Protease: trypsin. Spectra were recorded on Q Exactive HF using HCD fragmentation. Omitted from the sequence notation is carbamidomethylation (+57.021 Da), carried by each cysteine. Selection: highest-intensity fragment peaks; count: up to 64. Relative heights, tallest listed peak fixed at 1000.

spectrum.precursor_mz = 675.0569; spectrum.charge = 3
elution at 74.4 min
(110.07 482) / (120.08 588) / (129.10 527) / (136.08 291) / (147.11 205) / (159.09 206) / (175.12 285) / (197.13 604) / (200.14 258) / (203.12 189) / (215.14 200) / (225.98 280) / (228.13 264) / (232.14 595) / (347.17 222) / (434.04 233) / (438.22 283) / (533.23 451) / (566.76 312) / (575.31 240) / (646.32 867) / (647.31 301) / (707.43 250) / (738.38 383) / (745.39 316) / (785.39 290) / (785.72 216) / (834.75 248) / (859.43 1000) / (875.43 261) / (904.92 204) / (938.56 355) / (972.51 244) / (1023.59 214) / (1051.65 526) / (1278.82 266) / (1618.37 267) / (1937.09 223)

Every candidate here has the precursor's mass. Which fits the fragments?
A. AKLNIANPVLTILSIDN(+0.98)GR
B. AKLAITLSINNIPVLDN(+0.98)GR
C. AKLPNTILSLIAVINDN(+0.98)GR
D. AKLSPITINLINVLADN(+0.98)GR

Choice D (AKLSPITINLINVLADN(+0.98)GR). Matching the b and y ions to the spectrum gives 4 for A, 4 for B, 8 for C and 11 for D.

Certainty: 99%
Peak identities:
| m/z | ion |
|---|---|
| 175.12 | y(1) |
| 232.14 | y(2) |
| 347.17 | y(3) |
| 533.23 | y(5) |
| 646.32 | y(6) |
| 745.39 | y(7) |
| 859.43 | y(8) |
| 972.51 | y(9) |
| 200.14 | b(2) |
| 938.56 | b(9) |
| 1051.65 | b(10) |